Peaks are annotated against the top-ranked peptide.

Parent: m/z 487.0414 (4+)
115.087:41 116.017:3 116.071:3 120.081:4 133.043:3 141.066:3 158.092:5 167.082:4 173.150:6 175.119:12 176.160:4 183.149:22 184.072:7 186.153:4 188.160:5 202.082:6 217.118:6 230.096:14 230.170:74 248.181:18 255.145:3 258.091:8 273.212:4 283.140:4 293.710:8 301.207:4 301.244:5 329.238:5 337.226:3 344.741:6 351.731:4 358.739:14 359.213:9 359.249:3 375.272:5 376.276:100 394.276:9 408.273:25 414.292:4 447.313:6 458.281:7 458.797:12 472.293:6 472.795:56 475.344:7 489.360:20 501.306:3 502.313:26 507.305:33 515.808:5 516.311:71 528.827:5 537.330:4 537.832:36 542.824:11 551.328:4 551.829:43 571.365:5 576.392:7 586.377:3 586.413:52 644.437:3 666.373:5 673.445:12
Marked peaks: 133.043 Imm-C(cam), 230.096 internal PC(cam)-CO, 230.170 cleaved tag, 258.091 internal PC(cam), 293.710 y3++, 358.739 b2++, 359.213 b1, 359.249 y1-NH3, 376.276 y1, 408.273 b3++, 472.795 b4++, 489.360 y2, 507.305 b5-H2O++, 516.311 b5++, 542.824 b6-H2O++, 551.829 b6++, 586.377 internal K(tmt)VE, 586.413 y3
Peptide: (tmt)-EK(tmt)VESAPC(cam)PIK(tmt)
Certainty: 0.99
Molecular formula: C78[13C]12H152N17[15N]3O24S | Theoretical neutral mass: 1944.1323 Da | Matched intensity: 60% | Order taken from the database: P7-C8

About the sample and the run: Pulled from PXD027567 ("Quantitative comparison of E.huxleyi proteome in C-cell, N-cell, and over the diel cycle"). In terms of species, the sample is from Emiliania huxleyi. The protease here was trypsin. Instrument used: Q Exactive HF. Fragmentation used: HCD.